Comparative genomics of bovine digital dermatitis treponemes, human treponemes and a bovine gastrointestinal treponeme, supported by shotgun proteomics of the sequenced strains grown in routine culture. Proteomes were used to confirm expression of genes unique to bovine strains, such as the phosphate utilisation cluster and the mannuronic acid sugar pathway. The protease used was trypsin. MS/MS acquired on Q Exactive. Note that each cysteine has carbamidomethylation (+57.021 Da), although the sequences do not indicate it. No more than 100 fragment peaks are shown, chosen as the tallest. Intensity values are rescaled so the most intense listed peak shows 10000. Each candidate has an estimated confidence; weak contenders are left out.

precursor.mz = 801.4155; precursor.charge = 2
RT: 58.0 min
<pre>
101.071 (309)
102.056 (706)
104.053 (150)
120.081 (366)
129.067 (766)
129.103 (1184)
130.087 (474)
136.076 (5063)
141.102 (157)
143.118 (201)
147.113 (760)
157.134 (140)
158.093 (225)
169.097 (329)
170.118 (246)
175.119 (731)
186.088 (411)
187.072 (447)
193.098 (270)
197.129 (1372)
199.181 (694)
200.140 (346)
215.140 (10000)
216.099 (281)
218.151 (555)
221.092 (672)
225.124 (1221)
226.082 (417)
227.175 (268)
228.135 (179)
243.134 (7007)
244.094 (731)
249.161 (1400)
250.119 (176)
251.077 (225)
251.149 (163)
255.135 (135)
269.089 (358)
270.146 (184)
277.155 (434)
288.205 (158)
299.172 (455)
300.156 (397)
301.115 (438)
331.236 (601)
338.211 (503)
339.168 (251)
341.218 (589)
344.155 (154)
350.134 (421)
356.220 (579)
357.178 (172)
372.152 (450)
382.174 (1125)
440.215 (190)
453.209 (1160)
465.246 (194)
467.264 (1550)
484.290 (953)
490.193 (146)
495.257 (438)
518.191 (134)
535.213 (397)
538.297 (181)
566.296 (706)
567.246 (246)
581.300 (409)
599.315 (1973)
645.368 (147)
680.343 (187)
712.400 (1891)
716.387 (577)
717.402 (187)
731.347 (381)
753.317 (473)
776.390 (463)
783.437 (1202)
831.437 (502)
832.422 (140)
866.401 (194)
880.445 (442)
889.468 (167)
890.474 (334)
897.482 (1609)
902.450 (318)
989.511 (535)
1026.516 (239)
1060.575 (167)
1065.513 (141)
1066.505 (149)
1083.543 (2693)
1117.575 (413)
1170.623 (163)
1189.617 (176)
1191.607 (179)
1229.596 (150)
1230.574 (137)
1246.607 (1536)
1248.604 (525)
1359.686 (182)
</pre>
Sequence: EIIYGENALDH[Oxidation]LAK 0.90
Mods: oxidation on H11; Molecular formula: C71H112N18O24; Monoisotopic mass: 1600.8097 Da; Matched intensity: 78%; Bonds covered: 12 of 13; Measured neutral mass: 1600.816 Da; Order taken from the database: E1-I2
Assignments: a1 = 102.06, y1-H2O = 129.10, y1-NH3 = 130.09, imm Y = 136.08, y1 = 147.11, internal NA-CO = 158.09, internal NA = 186.09, internal GE = 187.07, internal YG-CO = 193.10, internal II-CO = 199.18, y2-H2O = 200.14, a2 = 215.14, internal EN-CO = 216.10, y2 = 218.15, internal YG = 221.09, b2-H2O = 225.12, internal EN-H2O = 226.08, internal II = 227.18, b2 = 243.13, internal EN = 244.09, internal IY-CO = 249.16, internal DH[Oxidation] = 269.09, internal IY = 277.16, internal NAL = 299.17, internal ALD = 300.16, internal GEN = 301.12, y3 = 331.24, b3-H2O = 338.21, internal YGE = 350.13, b3 = 356.22, internal GENA = 372.15, internal LDH[Oxidation] = 382.17, internal ALDH[Oxidation] = 453.21, y4-NH3 = 467.26, y4 = 484.29, internal LDH[Oxidation]L = 495.26, y5-H2O = 581.30, y5 = 599.32, y12^2 = 680.34, y6 = 712.40, y7 = 783.44, y8-NH3 = 880.45, y8 = 897.48, y9 = 1026.52, y10 = 1083.54, y11 = 1246.61, y12 = 1359.69